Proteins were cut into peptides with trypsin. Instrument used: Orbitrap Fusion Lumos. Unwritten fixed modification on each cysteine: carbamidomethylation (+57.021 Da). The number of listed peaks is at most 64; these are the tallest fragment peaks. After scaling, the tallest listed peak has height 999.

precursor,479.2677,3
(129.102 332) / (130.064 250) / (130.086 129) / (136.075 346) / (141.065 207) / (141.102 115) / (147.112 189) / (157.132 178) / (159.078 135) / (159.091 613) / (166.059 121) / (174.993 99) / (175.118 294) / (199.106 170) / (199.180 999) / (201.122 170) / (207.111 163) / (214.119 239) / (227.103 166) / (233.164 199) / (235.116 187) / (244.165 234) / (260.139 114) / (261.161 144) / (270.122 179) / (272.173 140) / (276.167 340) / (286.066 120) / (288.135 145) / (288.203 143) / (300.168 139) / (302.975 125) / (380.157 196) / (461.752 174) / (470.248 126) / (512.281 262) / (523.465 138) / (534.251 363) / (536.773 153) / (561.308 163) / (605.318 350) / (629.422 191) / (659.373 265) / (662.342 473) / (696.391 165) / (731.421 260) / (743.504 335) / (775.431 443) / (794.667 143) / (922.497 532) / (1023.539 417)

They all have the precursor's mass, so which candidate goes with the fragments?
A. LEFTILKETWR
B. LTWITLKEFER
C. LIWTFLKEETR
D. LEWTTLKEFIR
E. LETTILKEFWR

LIWTFLKEETR, labeled C.

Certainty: very strong
Fragment annotation: a2 (199.180), imm. W (159.091), y7 (922.497), y5 (662.342), y6 (775.431), y8 (1023.539), y4 (534.251), y9^2 (605.318), y2 (276.167), y1 (175.118), y8^2 (512.281), internal-FL-CO (233.164), internal-WT-H2O (270.122), y7^2 (461.752), internal-WT (288.135), internal-FL (261.161), internal-IW-CO (272.173), internal-IW (300.168), internal-WT-CO (260.139)